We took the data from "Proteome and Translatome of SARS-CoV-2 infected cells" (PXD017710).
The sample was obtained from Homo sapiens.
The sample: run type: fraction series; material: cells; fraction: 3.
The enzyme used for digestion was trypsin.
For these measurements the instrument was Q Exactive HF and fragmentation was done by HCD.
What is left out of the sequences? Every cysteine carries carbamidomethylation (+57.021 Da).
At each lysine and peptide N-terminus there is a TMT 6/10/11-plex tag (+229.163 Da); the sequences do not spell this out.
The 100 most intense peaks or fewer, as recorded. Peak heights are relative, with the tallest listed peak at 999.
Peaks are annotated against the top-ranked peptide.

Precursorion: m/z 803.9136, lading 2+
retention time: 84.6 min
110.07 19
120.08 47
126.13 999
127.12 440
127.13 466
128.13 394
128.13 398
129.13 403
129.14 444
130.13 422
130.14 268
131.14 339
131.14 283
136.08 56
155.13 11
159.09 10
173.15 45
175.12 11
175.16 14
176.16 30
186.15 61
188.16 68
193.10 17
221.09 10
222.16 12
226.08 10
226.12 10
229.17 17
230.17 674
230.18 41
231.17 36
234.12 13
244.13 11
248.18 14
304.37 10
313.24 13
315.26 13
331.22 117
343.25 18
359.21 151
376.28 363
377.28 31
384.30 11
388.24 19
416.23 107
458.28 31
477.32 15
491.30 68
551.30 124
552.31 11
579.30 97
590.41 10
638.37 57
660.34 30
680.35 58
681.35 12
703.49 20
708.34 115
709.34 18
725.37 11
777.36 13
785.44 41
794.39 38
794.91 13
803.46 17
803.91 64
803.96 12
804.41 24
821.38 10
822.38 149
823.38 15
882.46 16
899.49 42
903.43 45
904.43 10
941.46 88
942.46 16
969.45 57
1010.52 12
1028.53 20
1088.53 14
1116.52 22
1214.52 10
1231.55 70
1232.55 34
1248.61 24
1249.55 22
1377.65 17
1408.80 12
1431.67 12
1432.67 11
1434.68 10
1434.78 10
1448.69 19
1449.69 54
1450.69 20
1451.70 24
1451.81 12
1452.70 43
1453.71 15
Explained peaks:
y1 +K 376.28
y2 +D 491.30
y3 +F 638.37
y4 +F 785.44
y5 +N 899.49
y6 +E 1028.53
y8 +GY 1248.61
b1 +E 359.21
b2 +G 416.23
b3 +Y 579.30
b4 +E 708.34
b5 +N 822.38
b6 +F 969.45
b7 +F 1116.52
b8 +D 1231.55
y5-NH3 882.46
y6-H2O 1010.52
b8-NH3 1214.52
a1 331.22
a2 388.24
a3 551.30
a4 680.35
a5 794.39
a6 941.46
a7 1088.53
precursor-H2O 2+ 794.91
precursor 2+ 803.91
int GY-CO 193.10
int GY 221.09
F immonium 120.08
Y immonium 136.08
intact tag 230.17
reporter 126.13
reporter 127.12
reporter 127.13
reporter 128.13
reporter 128.13
reporter 129.13
reporter 129.14
reporter 130.13
reporter 130.14
reporter 131.14
reporter 131.14
intact tag M+1 231.17
y1 M+1 377.28
a3 M+1 552.31
a4 M+1 681.35
b4 M+1 709.34
precursor 2+ M+1 804.41
b5 M+1 823.38
a6 M+1 942.46
b8 M+1 1232.55
Plausible peptides:
#1 EGYENFFDK | 99%
Formula: C69[13C]8H109N13[15N]2O22
Share of listed intensity explained: 89%
Bonds covered: 8 of 8
Source protein: Cytosolic 5'-nucleotidase 3A (NT5C3A, Q9H0P0)
Taxon: Homo sapiens